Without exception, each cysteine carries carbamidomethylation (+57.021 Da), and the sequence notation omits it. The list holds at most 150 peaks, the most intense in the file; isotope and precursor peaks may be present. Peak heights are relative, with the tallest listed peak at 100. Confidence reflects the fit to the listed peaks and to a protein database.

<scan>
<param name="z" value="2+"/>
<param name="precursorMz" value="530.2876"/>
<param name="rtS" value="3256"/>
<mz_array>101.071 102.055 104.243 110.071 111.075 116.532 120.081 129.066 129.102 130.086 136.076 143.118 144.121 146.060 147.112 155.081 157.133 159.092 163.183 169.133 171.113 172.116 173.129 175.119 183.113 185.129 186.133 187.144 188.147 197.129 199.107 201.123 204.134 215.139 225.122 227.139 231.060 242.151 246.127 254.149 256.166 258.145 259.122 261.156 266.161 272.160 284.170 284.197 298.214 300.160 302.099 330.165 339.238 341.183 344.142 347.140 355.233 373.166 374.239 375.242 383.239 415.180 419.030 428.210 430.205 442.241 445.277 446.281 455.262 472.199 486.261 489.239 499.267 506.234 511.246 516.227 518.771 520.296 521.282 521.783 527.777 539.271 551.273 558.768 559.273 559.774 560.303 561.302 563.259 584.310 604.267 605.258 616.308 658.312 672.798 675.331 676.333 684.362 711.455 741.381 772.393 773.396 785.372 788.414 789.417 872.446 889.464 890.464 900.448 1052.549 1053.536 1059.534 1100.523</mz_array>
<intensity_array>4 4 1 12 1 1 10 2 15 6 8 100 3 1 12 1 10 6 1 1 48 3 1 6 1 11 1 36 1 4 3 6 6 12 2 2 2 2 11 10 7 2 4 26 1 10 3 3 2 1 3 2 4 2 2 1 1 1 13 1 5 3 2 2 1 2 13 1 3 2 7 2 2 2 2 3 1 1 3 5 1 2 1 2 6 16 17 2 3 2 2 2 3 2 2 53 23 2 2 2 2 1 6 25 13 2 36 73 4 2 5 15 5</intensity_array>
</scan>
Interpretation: AVTLDDALGGK (99%)
Mods: none
Elemental formula: C45H78N12O17
Calculated mass: 1058.5608 Da
Error: -0.1 ppm
Matched intensity: 64%
Bond coverage: 9 of 10
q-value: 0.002
Protein: Cytosol aminopeptidase (loopin-1, Q7K2S9)
Position in protein: 62-72
Organism: Drosophila melanogaster
Measured neutral mass: 1058.561 Da
Peptide ends: one end was not made by the enzyme
Order not shown by the fragments: A1-V2
Assignments:
m/z 129.102: y1-H2O
m/z 130.086: y1-NH3
m/z 143.118: a2
m/z 144.121: a2 M+1
m/z 147.112: y1
m/z 157.133: internal-AL-CO
m/z 171.113: b2
m/z 172.116: b2 M+1
m/z 173.129: internal-VT-CO
m/z 183.113: internal-VT-H2O
m/z 185.129: internal-AL
m/z 186.133: internal-AL M+1
m/z 187.144: internal-TL-CO
m/z 188.147: internal-TL-CO M+1
m/z 197.129: internal-TL-H2O
m/z 201.123: internal-VT
m/z 204.134: y2
m/z 215.139: internal-TL
m/z 231.060: internal-DD
m/z 242.151: internal-ALG
m/z 254.149: b3-H2O
m/z 261.156: y3
m/z 272.160: b3
m/z 302.099: internal-DDA
m/z 330.165: internal-TLD
m/z 344.142: internal-LDD
m/z 374.239: y4
m/z 375.242: y4 M+1
m/z 415.180: internal-LDDA
m/z 445.277: y5
m/z 446.281: y5 M+1
m/z 486.261: y10-NH3^2
m/z 521.282: parent-H2O^2
m/z 560.303: y6
m/z 561.302: y6 M+1
m/z 658.312: y7-NH3
m/z 675.331: y7
m/z 676.333: y7 M+1
m/z 788.414: y8
m/z 789.417: y8 M+1
m/z 872.446: y9-NH3
m/z 889.464: y9

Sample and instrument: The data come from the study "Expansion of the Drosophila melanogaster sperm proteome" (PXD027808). This sample is of Drosophila melanogaster origin. Recorded for this sample: strain: w1118; material: sperm from seminal vesicles; time: 7 days old; medium: cornmeal medium. Protein cleavage by trypsin. The peptides were measured on Q Exactive.